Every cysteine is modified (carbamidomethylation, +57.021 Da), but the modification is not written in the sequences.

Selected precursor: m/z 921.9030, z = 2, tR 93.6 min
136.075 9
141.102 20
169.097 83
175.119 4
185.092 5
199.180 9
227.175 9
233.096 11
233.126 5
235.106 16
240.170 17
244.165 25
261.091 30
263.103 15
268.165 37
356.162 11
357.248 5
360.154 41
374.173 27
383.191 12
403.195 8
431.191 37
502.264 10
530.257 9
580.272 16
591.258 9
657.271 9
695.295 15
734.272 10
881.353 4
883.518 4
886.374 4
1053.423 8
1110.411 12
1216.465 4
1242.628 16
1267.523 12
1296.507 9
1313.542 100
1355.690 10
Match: DFPAVPYS[Formyl]GWDFNDGK
Probability: 40%
Other candidates: anything else (60%)
Measured neutral mass: 1841.791 Da
Assigned peaks: 580.272 y5; 695.295 y6; 1053.423 y9; 1313.542 y11; 657.271 y11++; 263.103 b2; 360.154 b3; 431.191 b4; 530.257 b5; 1296.507 y11-NH3; 235.106 a2; 403.195 a4; 502.264 a5; 141.102 internal-PA-CO; 169.097 internal-PA; 268.165 internal-PAV; 734.272 internal-PYS[Formyl]GWD; 136.075 Imm-Y

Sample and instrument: The study compares short-read, long-read and hybrid metagenomic assemblies for gene and protein prediction. For one human fecal sample from a healthy volunteer, metatranscriptomic and metaproteomic data were used to check the metagenome-based protein predictions. The single metaproteomic run is searched against the predicted protein databases. The sample: organism: human gut metagenome; material: feces; clinical group: healthy; extract: protein fraction from sequential DNA/RNA/protein extraction, in-gel tryptic digest. Digestion enzyme: trypsin. Instrument used: Q Exactive HF.